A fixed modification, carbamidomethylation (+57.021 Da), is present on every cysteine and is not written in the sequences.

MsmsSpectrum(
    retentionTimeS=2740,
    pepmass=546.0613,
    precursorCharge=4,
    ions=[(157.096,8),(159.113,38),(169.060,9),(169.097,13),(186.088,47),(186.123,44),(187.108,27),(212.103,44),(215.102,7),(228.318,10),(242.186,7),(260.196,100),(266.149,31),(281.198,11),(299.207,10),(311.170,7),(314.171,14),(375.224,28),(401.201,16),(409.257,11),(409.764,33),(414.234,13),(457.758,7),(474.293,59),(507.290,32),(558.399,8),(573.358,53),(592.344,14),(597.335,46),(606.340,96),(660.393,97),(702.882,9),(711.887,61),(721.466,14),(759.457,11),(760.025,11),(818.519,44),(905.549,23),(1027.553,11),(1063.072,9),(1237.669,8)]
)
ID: GKLDGSSIRVPTPNVSVVDLK, near certain, 99%
Modified residues: none; Intensity explained: 75%; Bond coverage: 12 of 20; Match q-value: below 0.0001; Order not fixed by the main ion series: G1-K2, G5-R9, P11-T12, P13-N14, L20-K21
Ions assigned:
159.113 internal VS-CO
169.097 b2-NH3
186.123 b2
187.108 internal VS
212.103 internal PN
215.102 internal VD
242.186 y2-H2O
260.196 y2
281.198 b3-H2O
299.207 b3
311.170 internal PNV
314.171 internal VVD
375.224 y3
401.201 internal SVVD
414.234 b4
457.758 b9²⁺
474.293 y4
507.290 b10²⁺
573.358 y5
597.335 b12-H2O²⁺
606.340 b12²⁺
660.393 y6
702.882 b14-H2O²⁺
711.887 b14²⁺
759.457 y7

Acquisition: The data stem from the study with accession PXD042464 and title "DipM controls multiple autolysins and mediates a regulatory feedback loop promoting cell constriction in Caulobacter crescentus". The biological source of the sample is Caulobacter vibrioides. Sample conditions: strain: NA1000 derivative; material: cells; extract: anti-FLAG co-immunoprecipitation after formaldehyde crosslinking. The proteins had been digested by trypsin. Fragment spectra were generated by HCD and measured on Q Exactive Plus.